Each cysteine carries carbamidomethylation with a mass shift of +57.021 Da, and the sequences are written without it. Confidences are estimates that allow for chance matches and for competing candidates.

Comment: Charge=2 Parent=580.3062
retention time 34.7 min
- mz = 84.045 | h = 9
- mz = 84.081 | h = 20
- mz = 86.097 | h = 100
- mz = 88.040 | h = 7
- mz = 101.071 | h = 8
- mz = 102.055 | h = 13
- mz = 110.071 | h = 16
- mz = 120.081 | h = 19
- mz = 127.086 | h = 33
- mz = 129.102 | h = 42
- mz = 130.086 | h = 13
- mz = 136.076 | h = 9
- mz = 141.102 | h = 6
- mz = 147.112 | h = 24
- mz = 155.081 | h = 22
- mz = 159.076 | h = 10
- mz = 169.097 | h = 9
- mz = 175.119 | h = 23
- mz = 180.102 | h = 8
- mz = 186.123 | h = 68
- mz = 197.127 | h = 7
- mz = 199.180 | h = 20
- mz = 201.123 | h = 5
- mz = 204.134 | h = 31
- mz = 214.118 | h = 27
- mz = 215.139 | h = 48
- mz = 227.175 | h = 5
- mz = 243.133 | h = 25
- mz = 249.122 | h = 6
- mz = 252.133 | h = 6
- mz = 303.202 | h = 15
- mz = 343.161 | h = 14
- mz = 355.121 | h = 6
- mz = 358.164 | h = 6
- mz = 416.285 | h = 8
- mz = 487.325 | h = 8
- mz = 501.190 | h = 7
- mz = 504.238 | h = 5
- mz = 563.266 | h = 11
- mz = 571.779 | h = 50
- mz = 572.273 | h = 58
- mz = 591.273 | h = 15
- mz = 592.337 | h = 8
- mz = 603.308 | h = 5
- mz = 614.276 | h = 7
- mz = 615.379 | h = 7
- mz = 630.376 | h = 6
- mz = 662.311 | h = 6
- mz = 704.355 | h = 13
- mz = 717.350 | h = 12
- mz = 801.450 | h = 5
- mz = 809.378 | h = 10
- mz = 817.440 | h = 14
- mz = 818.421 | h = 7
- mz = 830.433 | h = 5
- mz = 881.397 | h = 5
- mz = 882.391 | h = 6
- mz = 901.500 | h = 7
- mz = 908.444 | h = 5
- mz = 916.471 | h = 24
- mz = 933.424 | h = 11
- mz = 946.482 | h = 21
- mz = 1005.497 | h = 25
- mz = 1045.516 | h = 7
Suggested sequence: NVELLSNNEK 90%
Modified residues: none | Elemental formula: C48H82N14O19 | Calculated mass: 1158.5881 Da | Bond coverage: 6 of 9 | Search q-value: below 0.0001 | Observed mass: 1158.598 Da
Fragment matches: 84.045 imm E-H2O; 84.081 imm K-NH3; 86.097 imm L/I; 102.055 imm E; 129.102 y1-H2O; 130.086 y1-NH3; 147.112 y1; 186.123 a2; 214.118 b2; 343.161 b3; 504.238 y4; 591.273 y5; 704.355 y6; 817.440 y7; 946.482 y8

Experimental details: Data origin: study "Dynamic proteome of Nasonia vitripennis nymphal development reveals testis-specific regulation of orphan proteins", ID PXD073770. Sample from Nasonia vitripennis. Digestion protease: trypsin. Analysis was carried out on Q Exactive HF.